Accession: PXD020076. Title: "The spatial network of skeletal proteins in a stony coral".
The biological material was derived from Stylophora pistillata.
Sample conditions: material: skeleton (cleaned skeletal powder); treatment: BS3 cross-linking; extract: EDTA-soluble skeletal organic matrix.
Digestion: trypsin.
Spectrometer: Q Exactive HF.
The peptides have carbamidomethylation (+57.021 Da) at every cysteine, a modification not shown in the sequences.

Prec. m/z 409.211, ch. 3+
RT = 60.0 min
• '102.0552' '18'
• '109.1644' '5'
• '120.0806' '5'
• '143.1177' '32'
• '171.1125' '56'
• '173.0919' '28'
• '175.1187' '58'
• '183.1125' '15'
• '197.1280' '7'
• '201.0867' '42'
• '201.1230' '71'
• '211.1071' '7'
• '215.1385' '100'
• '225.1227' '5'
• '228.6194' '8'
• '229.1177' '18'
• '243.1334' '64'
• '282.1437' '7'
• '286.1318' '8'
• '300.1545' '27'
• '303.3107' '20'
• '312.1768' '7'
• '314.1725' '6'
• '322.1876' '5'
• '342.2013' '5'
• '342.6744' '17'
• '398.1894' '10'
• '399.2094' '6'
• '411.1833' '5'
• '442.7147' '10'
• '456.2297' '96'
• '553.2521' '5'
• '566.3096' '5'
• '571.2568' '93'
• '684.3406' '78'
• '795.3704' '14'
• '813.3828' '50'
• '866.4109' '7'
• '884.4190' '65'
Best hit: IEVAELN(+0.98)GSHR - very high
Modifications: deamidation on N7 | From protein: Low-density lipoprotein receptor-related protein 8 (LRP8, A0A2B4RUZ0) | Position in protein: 684-694 | Species: Stylophora pistillata | Observed mass: 1224.611 Da | Residues whose order the peaks leave open: I1-E2
Identified fragments:
175.1187,y1
312.1768,y2
399.2094,y3
456.2297,y4
228.6194,y4(2+)
571.2568,y5
286.1318,y5(2+)
684.3406,y6
342.6744,y6(2+)
813.3828,y7
884.4190,y8
442.7147,y8(2+)
243.1334,b2
342.2013,b3
553.2521,y5-18
795.3704,y7-18
398.1894,y7-18(2+)
866.4109,y8-18
225.1227,b2-18
215.1385,a2
143.1177,internal VA-28
171.1125,internal VA
173.0919,internal AE-28
201.0867,internal AE
201.1230,internal EV-28
211.1071,internal EV-18
229.1177,internal EV
282.1437,internal EVA-18
300.1545,internal EVA
314.1725,internal AEL
102.0552,imm E